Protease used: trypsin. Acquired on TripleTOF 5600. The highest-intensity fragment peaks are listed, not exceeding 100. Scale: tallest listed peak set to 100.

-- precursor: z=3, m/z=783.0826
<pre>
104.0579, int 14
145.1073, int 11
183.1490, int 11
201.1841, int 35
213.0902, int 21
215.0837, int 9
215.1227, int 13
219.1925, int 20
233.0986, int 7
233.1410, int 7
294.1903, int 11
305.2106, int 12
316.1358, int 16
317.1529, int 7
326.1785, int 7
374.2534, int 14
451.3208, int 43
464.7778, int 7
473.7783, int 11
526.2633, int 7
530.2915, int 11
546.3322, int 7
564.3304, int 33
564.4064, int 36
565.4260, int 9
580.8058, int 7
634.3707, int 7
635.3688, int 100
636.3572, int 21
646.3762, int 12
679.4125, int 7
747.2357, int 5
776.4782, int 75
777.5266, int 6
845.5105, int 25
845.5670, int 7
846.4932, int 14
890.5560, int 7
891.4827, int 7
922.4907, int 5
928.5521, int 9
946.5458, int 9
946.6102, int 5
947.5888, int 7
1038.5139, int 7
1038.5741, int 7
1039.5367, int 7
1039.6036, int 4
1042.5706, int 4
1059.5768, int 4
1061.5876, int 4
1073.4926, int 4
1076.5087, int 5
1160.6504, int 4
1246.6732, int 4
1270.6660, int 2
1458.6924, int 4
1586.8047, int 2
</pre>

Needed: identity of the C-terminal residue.
Residue: lysine (K).

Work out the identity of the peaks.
[(451.32, "y1"), (564.41, "y2"), (776.48, "y4"), (1038.57, "y6"), (1270.67, "y8"), (564.33, "b3"), (635.37, "b4"), (845.51, "b6"), (946.55, "b7"), (1458.69, "b11"), (546.33, "b3-H2O"), (928.55, "b7-H2O"), (1059.58, "b8-H2O"), (1160.65, "b9-H2O"), (213.09, "int. PD"), (233.10, "int. TM")]

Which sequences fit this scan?
(itraq8)-STAAPLTMTMC(mmts)LPDLK(itraq8)
Probability correct: 0.99